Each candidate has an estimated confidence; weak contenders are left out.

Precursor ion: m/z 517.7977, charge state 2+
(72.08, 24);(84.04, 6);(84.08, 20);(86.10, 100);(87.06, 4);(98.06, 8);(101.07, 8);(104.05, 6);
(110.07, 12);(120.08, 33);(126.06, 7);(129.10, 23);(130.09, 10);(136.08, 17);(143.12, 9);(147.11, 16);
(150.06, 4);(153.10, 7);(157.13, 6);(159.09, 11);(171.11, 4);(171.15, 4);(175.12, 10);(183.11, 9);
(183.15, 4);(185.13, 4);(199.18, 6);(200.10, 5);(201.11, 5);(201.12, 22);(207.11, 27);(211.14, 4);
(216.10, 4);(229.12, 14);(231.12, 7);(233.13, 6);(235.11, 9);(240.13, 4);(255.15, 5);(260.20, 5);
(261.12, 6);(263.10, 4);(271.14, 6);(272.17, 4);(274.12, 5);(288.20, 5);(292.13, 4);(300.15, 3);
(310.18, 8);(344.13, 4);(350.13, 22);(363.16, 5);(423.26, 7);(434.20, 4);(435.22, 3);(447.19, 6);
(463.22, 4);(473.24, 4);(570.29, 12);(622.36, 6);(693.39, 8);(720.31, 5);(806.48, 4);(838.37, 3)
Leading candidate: LDLAAQYIK
How sure: 99%
Molecular formula: C48H79N11O14
Calculated monoisotopic mass: 1033.5808 Da
Bond coverage: 6 of 8
Residues whose order the peaks leave open: L1-D2, A5-Q6
Annotation:
- y1+, 147.11
- y2+, 260.20
- y3+, 423.26
- y5+, 622.36
- y6+, 693.39
- y7+, 806.48
- b2+, 229.12
- y1-H2O+, 129.10
- y1-NH3+, 130.09
- a2+, 201.12
- int(AAQ), 271.14
- int(DLA), 300.15
- int(AQY), 363.16
- int(AAQY), 434.20
- immonium Q-NH3, 84.04
- immonium K-NH3, 84.08
- immonium L/I, 86.10
- immonium Q, 101.07
- immonium Y, 136.08

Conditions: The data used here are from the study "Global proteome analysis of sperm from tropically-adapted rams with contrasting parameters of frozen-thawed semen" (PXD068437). Sample source (organism): Ovis aries. Sample details: strain: hair sheep. Digest: trypsin. The experiment used Q Exactive Plus as its mass spectrometer.